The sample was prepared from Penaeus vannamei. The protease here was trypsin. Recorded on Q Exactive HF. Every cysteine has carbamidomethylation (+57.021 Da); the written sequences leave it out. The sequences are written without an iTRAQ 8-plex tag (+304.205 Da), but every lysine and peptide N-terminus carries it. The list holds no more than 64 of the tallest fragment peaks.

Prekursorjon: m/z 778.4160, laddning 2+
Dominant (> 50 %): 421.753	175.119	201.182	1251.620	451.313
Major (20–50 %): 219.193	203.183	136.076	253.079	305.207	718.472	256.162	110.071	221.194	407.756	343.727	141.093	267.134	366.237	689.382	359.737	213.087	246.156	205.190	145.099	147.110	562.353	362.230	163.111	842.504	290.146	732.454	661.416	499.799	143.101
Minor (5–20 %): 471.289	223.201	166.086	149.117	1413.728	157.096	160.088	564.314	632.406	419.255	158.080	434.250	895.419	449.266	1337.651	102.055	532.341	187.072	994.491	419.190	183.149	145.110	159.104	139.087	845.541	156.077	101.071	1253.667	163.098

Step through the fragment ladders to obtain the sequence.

The precursor ion at m/z 778.4160 carries charge 2+, so its neutral mass is 1554.817 Da.

The y series is read from the C-terminus and starts from water plus a proton (19.018):
y1 175.119: +156.101 = R
y2 290.146: +115.027 = D
y3 419.190: +129.044 = E
y? 895.419: +476.229 = residues not identified by this step
y? 994.491: +99.072 = V
Step from the last y ion to MH+: 561.33 = a gap consistent with A + W, after taking off the terminal +304.21

The b ions, taken from the N-terminus, build up from a proton (1.007):
b1 362.230: +361.223 = G with the terminal +304.21
b2 449.266: +87.036 = S
b3 562.353: +113.087 = L/I
b4 661.416: +99.063 = V
b5 732.454: +71.038 = A
b6 845.541: +113.087 = L/I

Across the two ladders, b 845.541 to the complement of y 419.190: 292.10 = a gap consistent with E + Y

Partial sequence: GSLVAL[gap 292.10]EDR. L is written for L/I.

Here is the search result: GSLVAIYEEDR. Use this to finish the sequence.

Gap 292.10 -> YE (292.106)
Its calculated mass is 1554.820 Da, and the precursor gives 1554.817.

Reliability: secure, 99%
Peak identities: y1 = 175.119, y2 = 290.146, y3 = 419.190, y7 = 895.419, y8 = 994.491, b1 = 362.230, b2 = 449.266, b3 = 562.353, b4 = 661.416, b5 = 732.454, b6 = 845.541, imm. E = 102.055, imm. Y = 136.076